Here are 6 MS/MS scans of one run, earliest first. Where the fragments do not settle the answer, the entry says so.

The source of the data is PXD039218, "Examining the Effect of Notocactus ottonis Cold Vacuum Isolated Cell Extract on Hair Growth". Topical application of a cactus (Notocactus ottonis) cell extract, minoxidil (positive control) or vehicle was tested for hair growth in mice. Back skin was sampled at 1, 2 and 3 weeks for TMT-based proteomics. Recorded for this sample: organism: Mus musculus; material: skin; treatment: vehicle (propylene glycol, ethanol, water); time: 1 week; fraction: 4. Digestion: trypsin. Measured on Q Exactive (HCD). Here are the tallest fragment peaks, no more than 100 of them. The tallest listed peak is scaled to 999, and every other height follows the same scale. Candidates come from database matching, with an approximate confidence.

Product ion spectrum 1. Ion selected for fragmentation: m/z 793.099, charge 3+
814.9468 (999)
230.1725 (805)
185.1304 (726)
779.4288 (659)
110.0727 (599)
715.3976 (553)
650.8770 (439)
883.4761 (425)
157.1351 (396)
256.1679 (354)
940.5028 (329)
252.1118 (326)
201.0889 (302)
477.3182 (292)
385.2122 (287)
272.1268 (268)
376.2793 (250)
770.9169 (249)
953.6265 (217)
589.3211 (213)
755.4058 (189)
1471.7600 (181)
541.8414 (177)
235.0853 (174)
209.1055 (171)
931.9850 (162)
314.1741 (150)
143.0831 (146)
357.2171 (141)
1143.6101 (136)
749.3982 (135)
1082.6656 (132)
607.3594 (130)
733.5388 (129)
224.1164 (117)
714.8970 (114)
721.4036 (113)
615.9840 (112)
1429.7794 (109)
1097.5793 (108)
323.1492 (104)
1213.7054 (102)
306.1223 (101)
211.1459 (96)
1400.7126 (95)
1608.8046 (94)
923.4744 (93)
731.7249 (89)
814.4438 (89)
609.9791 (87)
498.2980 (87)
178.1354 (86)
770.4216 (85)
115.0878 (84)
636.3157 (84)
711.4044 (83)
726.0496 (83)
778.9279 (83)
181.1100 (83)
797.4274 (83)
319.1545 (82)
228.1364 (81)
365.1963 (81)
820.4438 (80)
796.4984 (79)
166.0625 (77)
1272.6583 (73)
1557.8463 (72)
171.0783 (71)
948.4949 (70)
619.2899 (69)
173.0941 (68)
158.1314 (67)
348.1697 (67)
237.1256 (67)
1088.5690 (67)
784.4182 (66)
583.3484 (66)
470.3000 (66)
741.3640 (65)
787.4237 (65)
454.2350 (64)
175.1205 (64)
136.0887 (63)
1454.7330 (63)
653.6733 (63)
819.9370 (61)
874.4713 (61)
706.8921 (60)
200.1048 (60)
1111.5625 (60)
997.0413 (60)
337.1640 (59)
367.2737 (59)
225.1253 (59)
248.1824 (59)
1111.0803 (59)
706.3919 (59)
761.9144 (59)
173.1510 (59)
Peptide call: LAAELNHAQESMEGYK(+229.16)K(+229.16)
P(correct): 0.99
Other contenders: nothing close
Intensity explained: 76%; Order not fixed by the main ion series: G14-Y15
Marked peaks:
110.0727,imm H
115.0878,internal-AA-28
143.0831,internal-AA
157.1351,a2
173.0941,internal-AE-28
181.1100,internal-HA-28
185.1304,b2
200.1048,internal-AQ
201.0889,internal-AE
209.1055,internal-HA
224.1164,internal-NH-28
228.1364,internal-LN
230.1725,whole tag
252.1118,internal-NH
256.1679,b3
272.1268,internal-AAE
314.1741,internal-AEL
323.1492,internal-NHA
337.1640,internal-HAQ
357.2171,a4
365.1963,internal-LNH
367.2737,y2^2+
376.2793,y1
385.2122,b4
470.3000,a5
477.3182,y4^2+
498.2980,b5
541.8414,y5^2+
607.3594,y6^2+
650.8770,y7^2+
706.3919,y8-18^2+
706.8921,y8-17^2+
715.3976,y8^2+
721.4036,a7
731.7249,y15^3+
733.5388,y2
749.3982,b7
755.4058,y16^3+
770.4216,y9-18^2+
770.9169,y9-17^2+
779.4288,y9^2+
787.4237,precursor-17^3+
814.9468,y10^2+
820.4438,b8
874.4713,y11-18^2+
883.4761,y11^2+
931.9850,y12-17^2+
940.5028,y12^2+
948.4949,b9
953.6265,y4
997.0413,y13^2+
1082.6656,y5
1088.5690,y15-17^2+
1213.7054,y6
1429.7794,y8
1557.8463,y9

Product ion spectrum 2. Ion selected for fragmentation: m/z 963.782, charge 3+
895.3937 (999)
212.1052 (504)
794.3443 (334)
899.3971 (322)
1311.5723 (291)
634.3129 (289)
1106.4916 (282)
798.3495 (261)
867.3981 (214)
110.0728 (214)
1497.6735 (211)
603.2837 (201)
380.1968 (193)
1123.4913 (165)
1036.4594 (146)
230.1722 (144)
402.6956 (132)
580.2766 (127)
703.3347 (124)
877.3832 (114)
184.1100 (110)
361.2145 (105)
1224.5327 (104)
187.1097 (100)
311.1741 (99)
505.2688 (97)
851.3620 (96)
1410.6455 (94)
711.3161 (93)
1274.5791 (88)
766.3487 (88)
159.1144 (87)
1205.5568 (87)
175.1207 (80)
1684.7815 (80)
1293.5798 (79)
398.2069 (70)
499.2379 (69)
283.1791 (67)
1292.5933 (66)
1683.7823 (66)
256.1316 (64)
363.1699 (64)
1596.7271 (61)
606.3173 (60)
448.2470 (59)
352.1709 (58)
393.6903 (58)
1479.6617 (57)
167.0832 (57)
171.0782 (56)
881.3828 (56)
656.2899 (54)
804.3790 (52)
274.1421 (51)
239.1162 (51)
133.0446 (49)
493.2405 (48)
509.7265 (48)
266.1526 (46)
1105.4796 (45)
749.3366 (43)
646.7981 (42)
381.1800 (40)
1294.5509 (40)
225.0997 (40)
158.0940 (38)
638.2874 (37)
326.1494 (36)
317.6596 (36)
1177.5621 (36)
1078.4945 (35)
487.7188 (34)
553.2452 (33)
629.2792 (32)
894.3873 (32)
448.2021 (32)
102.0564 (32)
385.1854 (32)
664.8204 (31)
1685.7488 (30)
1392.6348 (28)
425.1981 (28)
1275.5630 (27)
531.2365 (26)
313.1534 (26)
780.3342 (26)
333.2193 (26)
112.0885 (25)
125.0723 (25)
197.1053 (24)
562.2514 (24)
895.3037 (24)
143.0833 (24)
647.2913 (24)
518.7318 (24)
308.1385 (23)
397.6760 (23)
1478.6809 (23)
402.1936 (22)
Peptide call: (+229.16)-MSGEC(+57.02)TPNVSVSVSTSHTSMSGSSSR selected as M+1
P(correct): 0.99
Other contenders: nothing close
Intensity explained: 79%; Order not fixed by the main ion series: P7-N8, G22-S25
Marked peaks:
102.0564,imm E
110.0728,imm H
112.0885,imm R-17
133.0446,imm C(cam)
158.0940,y1-17
159.1144,internal-VS-28
175.1207,y1
184.1100,internal-PN-28
187.1097,internal-VS
197.1053,internal-SH-28
212.1052,internal-PN
225.0997,internal-SH
230.1722,whole tag
239.1162,internal-HT
256.1316,internal-SVS-18
274.1421,internal-SVS
308.1385,internal-TSH-18
311.1741,internal-PNV
313.1534,internal-TPN
326.1494,internal-TSH
333.2193,a1
361.2145,b1
398.2069,internal-PNVS
448.2470,b2
493.2405,y5
505.2688,b3
509.7265,y10-18^2+
518.7318,y10^2+
553.2452,y11-18^2+
562.2514,y11^2+
580.2766,y6
606.3173,a4
634.3129,b4
656.2899,y13^2+
711.3161,y7
749.3366,y15^2+
766.3487,a5
780.3342,y8-18
794.3443,b5
798.3495,y8
867.3981,a6
877.3832,b6-18
881.3828,y9-18
895.3937,b6
899.3971,y9
1036.4594,y10
1078.4945,a8
1105.4796,y11-18
1106.4916,b8
1123.4913,y11
1177.5621,a9
1205.5568,b9
1224.5327,y12
1274.5791,b10-18
1275.5630,b10-17
1292.5933,b10
1294.5509,y13-17
1311.5723,y13
1392.6348,y14-18
1410.6455,y14
1479.6617,y15-18
1497.6735,y15
1683.7823,y17
1684.7815,y17 isotope

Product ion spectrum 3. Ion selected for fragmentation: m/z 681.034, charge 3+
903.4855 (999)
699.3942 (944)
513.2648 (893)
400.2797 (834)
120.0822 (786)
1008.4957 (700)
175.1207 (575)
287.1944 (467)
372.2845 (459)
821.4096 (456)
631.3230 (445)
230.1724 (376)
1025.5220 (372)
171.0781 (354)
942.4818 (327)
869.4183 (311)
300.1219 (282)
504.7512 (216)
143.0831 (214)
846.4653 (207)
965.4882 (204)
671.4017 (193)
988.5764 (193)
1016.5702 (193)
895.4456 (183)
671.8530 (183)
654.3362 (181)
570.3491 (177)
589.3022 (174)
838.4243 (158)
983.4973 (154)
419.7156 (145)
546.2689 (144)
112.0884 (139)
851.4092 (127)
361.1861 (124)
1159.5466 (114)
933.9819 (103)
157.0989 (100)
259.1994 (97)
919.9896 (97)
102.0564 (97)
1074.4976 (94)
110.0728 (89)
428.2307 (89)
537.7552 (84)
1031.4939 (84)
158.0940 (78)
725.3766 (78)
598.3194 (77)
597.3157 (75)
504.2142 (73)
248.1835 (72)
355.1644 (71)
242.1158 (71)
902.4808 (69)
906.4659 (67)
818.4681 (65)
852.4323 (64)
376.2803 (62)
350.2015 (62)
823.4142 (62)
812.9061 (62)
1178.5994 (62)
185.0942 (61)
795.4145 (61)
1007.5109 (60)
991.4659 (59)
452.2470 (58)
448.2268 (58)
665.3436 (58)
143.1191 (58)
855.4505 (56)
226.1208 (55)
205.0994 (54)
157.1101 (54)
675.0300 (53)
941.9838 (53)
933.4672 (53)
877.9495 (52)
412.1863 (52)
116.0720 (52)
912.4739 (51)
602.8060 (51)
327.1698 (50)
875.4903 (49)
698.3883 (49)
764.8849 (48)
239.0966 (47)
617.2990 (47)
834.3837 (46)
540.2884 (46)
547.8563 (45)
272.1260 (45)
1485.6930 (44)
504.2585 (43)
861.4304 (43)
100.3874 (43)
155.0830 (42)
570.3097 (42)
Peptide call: (+229.16)-GLP(+15.99)GEFGLP(+15.99)GP(+15.99)AGPRGER
P(correct): 0.75
Other contenders: nothing close
Marked peaks:
102.0564,imm E
112.0884,imm R-17
120.0822,imm F
143.0831,internal-P(+15.99)G-28
155.0830,internal-GP
157.0989,internal-P(+15.99)A-28
157.1101,y1-18
158.0940,y1-17
171.0781,internal-P(+15.99)G
175.1207,y1
185.0942,internal-P(+15.99)A
205.0994,internal-FG
226.1208,internal-AGP
230.1724,whole tag
242.1158,internal-GP(+15.99)A
259.1994,a1
287.1944,b1
300.1219,internal-P(+15.99)GE
355.1644,internal-P(+15.99)GP(+15.99)A
361.1861,y3
372.2845,a2
400.2797,b2
412.1863,internal-P(+15.99)GP(+15.99)AG
419.7156,y8-17^2+
428.2307,y8^2+
448.2268,y9-17^2+
504.2142,internal-P(+15.99)GEFG
504.2585,y10-18^2+
504.7512,y10-17^2+
513.2648,y10^2+
570.3491,b4
597.3157,y5-17
598.3194,y12^2+
617.2990,internal-P(+15.99)GEFGL
654.3362,y6-17
671.4017,a5
671.8530,y13^2+
675.0300,precursor-18^3+
699.3942,b5
725.3766,y7-17
764.8849,y15^2+
818.4681,a6
821.4096,y16^2+
838.4243,y8-17
846.4653,b6
855.4505,y8
875.4903,a7
877.9495,y17^2+
895.4456,y9-17
903.4855,b7
912.4739,y9
933.9819,b17^2+
988.5764,a8
1007.5109,y10-18
1008.4957,y10-17
1016.5702,b8
1025.5220,y10
1178.5994,y12-17

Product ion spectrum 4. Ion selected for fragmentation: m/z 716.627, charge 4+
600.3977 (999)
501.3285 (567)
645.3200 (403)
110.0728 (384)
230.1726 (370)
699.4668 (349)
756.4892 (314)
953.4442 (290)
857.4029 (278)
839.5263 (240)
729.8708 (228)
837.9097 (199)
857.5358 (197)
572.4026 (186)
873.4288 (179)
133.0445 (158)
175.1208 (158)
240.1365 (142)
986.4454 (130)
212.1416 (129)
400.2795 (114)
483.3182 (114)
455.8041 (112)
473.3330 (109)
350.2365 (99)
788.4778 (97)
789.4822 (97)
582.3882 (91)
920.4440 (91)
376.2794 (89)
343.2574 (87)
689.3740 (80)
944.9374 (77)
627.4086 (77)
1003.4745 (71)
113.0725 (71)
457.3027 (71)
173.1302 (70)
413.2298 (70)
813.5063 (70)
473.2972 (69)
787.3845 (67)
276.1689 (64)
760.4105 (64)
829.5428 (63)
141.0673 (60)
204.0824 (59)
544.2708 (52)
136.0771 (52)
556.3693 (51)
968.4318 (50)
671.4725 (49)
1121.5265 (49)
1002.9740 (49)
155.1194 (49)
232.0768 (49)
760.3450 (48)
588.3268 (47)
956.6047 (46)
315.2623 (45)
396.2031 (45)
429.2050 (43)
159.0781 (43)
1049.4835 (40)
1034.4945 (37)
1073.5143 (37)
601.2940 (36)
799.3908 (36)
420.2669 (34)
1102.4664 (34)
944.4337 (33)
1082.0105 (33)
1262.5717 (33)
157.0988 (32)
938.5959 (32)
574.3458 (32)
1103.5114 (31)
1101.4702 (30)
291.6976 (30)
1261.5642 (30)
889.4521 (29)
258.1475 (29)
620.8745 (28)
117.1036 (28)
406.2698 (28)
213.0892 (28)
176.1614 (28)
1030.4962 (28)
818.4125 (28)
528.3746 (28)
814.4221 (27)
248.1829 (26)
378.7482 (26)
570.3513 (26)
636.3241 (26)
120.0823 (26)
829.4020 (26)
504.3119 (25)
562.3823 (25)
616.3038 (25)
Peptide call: (+229.16)-LGTVVGTVC(+57.02)ATDK(+229.16)DEPDTMHTR selected as M+2
P(correct): 0.99
Other contenders: nothing close
Intensity explained: 79%; Order not fixed by the main ion series: none
Marked peaks:
110.0728,imm H
133.0445,imm C(cam)
141.0673,internal-GT-18
157.0988,internal-VG
159.0781,internal-GT
175.1208,y1
204.0824,internal-C(+57.02)A-28
213.0892,internal-PD
230.1726,whole tag
232.0768,internal-C(+57.02)A
240.1365,internal-GTV-18
258.1475,internal-GTV
276.1689,y2
315.2623,a1
343.2574,b1
396.2031,y3-17
400.2795,b2
413.2298,y3
429.2050,y7^2+
473.2972,internal-DK(+229.16)
473.3330,a3
483.3182,b3-18
501.3285,b3
544.2708,y4
572.4026,a4
574.3458,internal-TDK(+229.16)
582.3882,b4-18
588.3268,internal-DK(+229.16)D
600.3977,b4
616.3038,y20^4+
645.3200,y5
671.4725,a5
689.3740,internal-TDK(+229.16)D
699.4668,b5
729.8708,y10^2+
756.4892,b6
760.3450,y6
787.3845,y11^2+
829.4020,y12-17^2+
829.5428,a7
837.9097,y12^2+
839.5263,b7-18
857.4029,y7
857.5358,b7
873.4288,y13^2+
938.5959,b8-18
944.4337,y14-18^2+
944.9374,y14-17^2+
953.4442,y14^2+
956.6047,b8
968.4318,y8-18
986.4454,y8
1002.9740,y15^2+
1003.4745,y15^2+ isotope
1082.0105,y17^2+
1101.4702,y9
1102.4664,y9 isotope

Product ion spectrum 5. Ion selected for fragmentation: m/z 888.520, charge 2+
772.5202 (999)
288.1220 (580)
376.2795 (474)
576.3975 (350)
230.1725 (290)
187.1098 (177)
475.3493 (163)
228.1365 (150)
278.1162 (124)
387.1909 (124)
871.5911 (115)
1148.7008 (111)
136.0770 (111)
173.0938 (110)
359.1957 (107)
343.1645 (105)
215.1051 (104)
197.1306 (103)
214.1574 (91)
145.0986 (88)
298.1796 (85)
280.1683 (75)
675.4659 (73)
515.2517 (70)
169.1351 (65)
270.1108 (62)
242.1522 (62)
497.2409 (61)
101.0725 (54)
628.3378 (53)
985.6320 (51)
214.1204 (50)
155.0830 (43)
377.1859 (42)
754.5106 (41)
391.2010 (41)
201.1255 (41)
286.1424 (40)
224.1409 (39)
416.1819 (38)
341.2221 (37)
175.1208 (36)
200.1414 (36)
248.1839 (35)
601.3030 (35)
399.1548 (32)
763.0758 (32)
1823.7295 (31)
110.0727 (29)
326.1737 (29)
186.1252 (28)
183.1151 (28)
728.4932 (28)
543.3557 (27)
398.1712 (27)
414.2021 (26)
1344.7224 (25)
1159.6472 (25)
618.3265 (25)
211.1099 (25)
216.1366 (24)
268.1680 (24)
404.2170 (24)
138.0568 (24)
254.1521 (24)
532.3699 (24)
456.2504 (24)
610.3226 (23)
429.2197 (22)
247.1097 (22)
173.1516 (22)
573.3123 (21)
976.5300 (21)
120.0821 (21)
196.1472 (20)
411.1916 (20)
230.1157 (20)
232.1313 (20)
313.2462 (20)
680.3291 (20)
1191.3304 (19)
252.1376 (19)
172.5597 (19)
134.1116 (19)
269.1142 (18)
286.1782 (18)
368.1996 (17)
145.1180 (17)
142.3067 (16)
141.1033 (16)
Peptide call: TADVQIYNVPVTVK(+229.16)
P(correct): 0.99
Other contenders: nothing close
Intensity explained: 84%; Order not fixed by the main ion series: T1-A2
Marked peaks:
101.0725,imm Q
136.0770,imm Y
145.0986,a2
155.0830,b2-18
169.1351,internal-VP-28
173.0938,b2
183.1151,internal-VT-18
186.1252,internal-NV-28
187.1098,internal-DV-28
197.1306,internal-VP
200.1414,internal-VQ-28
201.1255,internal-VT
214.1204,internal-NV
214.1574,internal-QI-28
215.1051,internal-DV
228.1365,internal-VQ
230.1725,whole tag
242.1522,internal-QI
270.1108,b3-18
278.1162,internal-YN
280.1683,internal-PVT-18
286.1424,internal-ADV
288.1220,b3
298.1796,internal-PVT
341.2221,internal-VQI
343.1645,internal-DVQ
359.1957,a4
376.2795,y1
377.1859,internal-YNV
387.1909,b4
391.2010,internal-IYN
414.2021,internal-ADVQ
456.2504,internal-DVQI
475.3493,y2
497.2409,b5-18
515.2517,b5
576.3975,y3
610.3226,b6-18
628.3378,b6
675.4659,y4
754.5106,y5-18
772.5202,y5
871.5911,y6
985.6320,y7
1148.7008,y8

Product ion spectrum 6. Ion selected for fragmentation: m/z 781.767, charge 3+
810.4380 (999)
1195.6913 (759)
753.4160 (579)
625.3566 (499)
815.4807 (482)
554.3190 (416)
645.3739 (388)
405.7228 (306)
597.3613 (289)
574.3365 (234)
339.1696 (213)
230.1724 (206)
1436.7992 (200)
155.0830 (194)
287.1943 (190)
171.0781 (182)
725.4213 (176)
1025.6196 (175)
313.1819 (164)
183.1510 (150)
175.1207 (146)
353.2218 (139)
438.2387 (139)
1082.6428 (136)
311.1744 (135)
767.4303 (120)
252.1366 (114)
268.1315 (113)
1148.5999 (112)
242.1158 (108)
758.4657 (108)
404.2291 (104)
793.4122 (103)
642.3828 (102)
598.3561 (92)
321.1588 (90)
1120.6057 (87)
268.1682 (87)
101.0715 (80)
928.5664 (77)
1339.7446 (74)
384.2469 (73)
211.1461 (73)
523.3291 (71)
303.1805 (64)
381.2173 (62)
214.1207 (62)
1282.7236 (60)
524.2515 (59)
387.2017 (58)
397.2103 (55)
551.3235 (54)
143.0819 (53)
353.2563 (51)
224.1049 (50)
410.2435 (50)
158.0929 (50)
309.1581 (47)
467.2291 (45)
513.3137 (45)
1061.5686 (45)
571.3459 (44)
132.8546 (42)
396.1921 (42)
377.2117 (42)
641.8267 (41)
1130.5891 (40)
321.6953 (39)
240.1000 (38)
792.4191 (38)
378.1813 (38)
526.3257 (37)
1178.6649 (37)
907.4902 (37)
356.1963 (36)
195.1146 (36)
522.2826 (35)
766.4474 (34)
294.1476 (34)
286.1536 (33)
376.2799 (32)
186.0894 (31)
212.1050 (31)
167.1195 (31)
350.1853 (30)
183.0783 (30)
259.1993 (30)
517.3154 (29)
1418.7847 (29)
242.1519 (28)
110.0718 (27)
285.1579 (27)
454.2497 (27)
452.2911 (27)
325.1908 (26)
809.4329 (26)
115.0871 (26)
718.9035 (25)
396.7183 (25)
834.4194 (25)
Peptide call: (+229.16)-GPP(+15.99)GAQGPPGSP(+15.99)GPLGIAGLTGAR
P(correct): 0.75
Other contenders: nothing close
Marked peaks:
101.0715,imm Q
143.0819,internal-P(+15.99)G-28
155.0830,internal-GP
158.0929,y1-17
167.1195,internal-PP-28
171.0781,internal-P(+15.99)G
175.1207,y1
183.1510,internal-PL-28
186.0894,internal-QG
195.1146,internal-PP
211.1461,internal-PL
230.1724,whole tag
242.1158,internal-P(+15.99)GA
242.1519,internal-GIA
252.1366,internal-GPP
259.1993,a1
268.1315,internal-PP(+15.99)G
268.1682,internal-GPL
286.1536,y3-17
287.1943,b1
303.1805,y3
309.1581,internal-GPPG
325.1908,internal-GPLG
339.1696,internal-PP(+15.99)GA
381.2173,internal-P(+15.99)GPL
384.2469,b2
387.2017,y4-17
404.2291,y4
438.2387,internal-P(+15.99)GPLG
452.2911,internal-PLGIA
467.2291,internal-PP(+15.99)GAQ
513.3137,y11^2+
517.3154,y5
524.2515,internal-PP(+15.99)GAQG
526.3257,a4
551.3235,internal-P(+15.99)GPLGI
554.3190,b4
574.3365,y6
597.3613,a5
625.3566,b5
645.3739,y7
718.9035,y16^2+
725.4213,a6
753.4160,b6
758.4657,y8
767.4303,y17^2+
793.4122,b7-17
810.4380,b7
815.4807,y9
907.4902,b8
928.5664,y10
1025.6196,y11
1061.5686,b10
1082.6428,y12
1120.6057,a11
1130.5891,b11-18
1148.5999,b11
1178.6649,y13-17
1195.6913,y13
1282.7236,y14
1339.7446,y15
1418.7847,y16-18
1436.7992,y16